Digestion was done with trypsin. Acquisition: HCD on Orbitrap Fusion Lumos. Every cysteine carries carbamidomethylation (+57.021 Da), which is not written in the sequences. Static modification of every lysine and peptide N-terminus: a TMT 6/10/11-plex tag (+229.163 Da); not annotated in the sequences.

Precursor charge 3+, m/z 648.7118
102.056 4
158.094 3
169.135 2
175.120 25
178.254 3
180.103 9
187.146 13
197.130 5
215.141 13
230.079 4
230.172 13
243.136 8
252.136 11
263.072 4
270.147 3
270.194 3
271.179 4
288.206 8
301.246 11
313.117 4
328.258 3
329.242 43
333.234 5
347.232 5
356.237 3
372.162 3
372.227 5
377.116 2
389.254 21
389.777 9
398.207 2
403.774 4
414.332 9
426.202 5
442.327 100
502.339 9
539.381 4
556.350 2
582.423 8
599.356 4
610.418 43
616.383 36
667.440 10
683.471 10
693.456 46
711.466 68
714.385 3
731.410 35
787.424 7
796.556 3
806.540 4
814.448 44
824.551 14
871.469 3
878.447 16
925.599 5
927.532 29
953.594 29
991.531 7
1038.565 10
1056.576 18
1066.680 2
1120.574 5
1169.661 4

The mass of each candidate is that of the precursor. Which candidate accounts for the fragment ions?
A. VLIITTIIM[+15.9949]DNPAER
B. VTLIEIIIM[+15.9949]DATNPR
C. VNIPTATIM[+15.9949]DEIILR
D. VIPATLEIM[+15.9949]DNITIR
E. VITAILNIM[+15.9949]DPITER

D
Compare the matched b and y ions: 3 for A, 2 for B, 3 for C, 17 for D and 3 for E.

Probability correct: 0.99
Ion assignments:
| m/z | ion |
|---|---|
| 175.12 | y1+ |
| 288.21 | y2+ |
| 389.25 | y3+ |
| 502.34 | y4+ |
| 616.38 | y5+ |
| 731.41 | y6+ |
| 878.45 | y7+ |
| 991.53 | y8+ |
| 1120.57 | y9+ |
| 329.24 | b1+ |
| 442.33 | b2+ |
| 539.38 | b3+ |
| 610.42 | b4+ |
| 711.47 | b5+ |
| 824.55 | b6+ |
| 953.59 | b7+ |
| 1066.68 | b8+ |
| 158.09 | y1-NH3+ |
| 270.19 | y2-H2O+ |
| 271.18 | y2-NH3+ |
| 372.23 | y3-NH3+ |
| 599.36 | y5-NH3+ |
| 714.39 | y6-NH3+ |
| 814.45 | y7-CH4SO+ |
| 927.53 | y8-CH4SO+ |
| 1056.58 | y9-CH4SO+ |
| 1169.66 | y10-CH4SO+ |
| 693.46 | b5-H2O+ |
| 806.54 | b6-H2O+ |
| 301.25 | a1+ |
| 414.33 | a2+ |
| 582.42 | a4+ |
| 683.47 | a5+ |
| 796.56 | a6+ |
| 925.60 | a7+ |
| 187.15 | internal TL-CO |
| 197.13 | internal TL-H2O |
| 215.14 | internal TL |
| 230.08 | internal DN |
| 243.14 | internal LE |
| 252.14 | internal PAT-H2O |
| 263.07 | internal M[+15.9949]D |
| 270.15 | internal PAT |
| 377.12 | internal M[+15.9949]DN |
| 102.06 | immonium E |
| 230.17 | tag ion |